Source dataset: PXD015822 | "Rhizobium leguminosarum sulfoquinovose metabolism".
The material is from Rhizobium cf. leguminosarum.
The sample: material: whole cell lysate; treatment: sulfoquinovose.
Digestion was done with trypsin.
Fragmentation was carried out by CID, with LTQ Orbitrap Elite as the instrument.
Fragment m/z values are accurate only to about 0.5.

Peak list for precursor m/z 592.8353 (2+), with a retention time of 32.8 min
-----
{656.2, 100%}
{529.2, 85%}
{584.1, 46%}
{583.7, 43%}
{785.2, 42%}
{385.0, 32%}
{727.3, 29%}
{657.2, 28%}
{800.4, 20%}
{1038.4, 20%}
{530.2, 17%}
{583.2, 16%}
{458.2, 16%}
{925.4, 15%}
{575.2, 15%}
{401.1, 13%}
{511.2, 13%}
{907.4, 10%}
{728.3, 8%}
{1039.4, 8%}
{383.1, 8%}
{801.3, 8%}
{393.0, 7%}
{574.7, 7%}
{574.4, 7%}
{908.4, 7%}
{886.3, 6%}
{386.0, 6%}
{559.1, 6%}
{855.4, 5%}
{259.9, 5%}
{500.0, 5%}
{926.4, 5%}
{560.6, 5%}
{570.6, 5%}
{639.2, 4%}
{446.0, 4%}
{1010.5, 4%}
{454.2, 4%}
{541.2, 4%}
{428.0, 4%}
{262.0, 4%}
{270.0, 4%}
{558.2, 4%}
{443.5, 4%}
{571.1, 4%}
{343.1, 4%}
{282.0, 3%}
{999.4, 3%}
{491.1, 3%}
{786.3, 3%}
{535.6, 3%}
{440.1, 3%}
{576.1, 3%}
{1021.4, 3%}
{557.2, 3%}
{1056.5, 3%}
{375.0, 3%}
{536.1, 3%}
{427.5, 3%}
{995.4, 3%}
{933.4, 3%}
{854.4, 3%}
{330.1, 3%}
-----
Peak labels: y2 +LK = 259.9 | y4 +PT = 458.2 | y5 +A = 529.2 | y8 +GVD = 800.4 | y8^2 = 401.1 | b3 +RID = 385.0 | b5 +GV = 541.2 | b6 +D = 656.2 | b7 +A = 727.3 | b9 +PT = 925.4 | b10 +L = 1038.4 | y3-18 = 343.1 | y4-18 = 440.1 | y5-18 = 511.2 | b6-17 = 639.2 | b9-18 = 907.4 | b10-17 = 1021.4 | p-18^2 = 584.1 | b3 iso1 = 386.0 | y5 iso1 = 530.2 | b6 iso1 = 657.2 | b7 iso1 = 728.3 | y8 iso1 = 801.3 | b9 iso1 = 926.4 | b10 iso1 = 1039.4
Suggested sequence: RIDGVDAPTLK
Conf.: very strong, 99%
Modifications: none; Monoisotopic mass: 1183.6561 Da; Mass error: -0.0 ppm; Cleavages seen: 6 of 10; Observed mass: 1183.656 Da; Residues whose order the peaks leave open: R1-D3, G4-V5, P8-T9